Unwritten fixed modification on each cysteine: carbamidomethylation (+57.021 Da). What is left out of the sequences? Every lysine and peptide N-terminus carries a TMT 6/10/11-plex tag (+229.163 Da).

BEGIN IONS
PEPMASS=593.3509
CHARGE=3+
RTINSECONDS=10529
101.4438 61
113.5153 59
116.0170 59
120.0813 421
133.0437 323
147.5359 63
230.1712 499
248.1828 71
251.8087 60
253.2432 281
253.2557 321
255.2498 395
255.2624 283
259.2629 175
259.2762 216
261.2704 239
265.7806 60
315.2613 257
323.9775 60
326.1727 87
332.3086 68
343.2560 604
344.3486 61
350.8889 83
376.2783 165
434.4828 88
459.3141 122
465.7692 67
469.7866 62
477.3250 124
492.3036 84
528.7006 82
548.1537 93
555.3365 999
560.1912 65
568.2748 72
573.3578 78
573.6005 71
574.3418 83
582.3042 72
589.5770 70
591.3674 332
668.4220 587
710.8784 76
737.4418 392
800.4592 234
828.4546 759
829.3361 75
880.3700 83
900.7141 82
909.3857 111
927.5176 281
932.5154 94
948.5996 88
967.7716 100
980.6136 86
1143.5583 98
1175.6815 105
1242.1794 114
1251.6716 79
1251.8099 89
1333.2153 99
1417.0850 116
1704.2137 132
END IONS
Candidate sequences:
* IPDLCVIFNTK - 0.99
Share of listed intensity explained: 52%
Backbone bonds with an ion: 8 of 10
Protein: Small ribosomal subunit protein uS2m (MGAL_10B036326, A0A8B6HTW9)
Protein's organism: Mytilus galloprovincialis
Measured neutral mass: 1777.031 Da
Peak identities:
- imm. F, 120.0813
- imm. C(cam), 133.0437
- intact tag, 230.1712
- a1, 315.2613
- int PDL, 326.1727
- b1, 343.2560
- y1, 376.2783
- y2-H2O, 459.3141
- y2, 477.3250
- b3, 555.3365
- y3-H2O, 573.3578
- y3-NH3, 574.3418
- y3, 591.3674
- b4, 668.4220
- a5, 800.4592
- b5, 828.4546
- b6, 927.5176

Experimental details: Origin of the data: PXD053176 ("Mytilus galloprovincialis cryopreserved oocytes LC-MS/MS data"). Species of origin: Mytilus galloprovincialis. Sample details: material: oocytes; multiplexed conditions: seawater control, DMSO 1.5 M, ethylene glycol 1.5 M, each cryoprotectant with flash freezing or monitored slow freezing; fraction: 8. Proteins were digested with trypsin. What were the spectra measured on? LTQ Orbitrap Elite.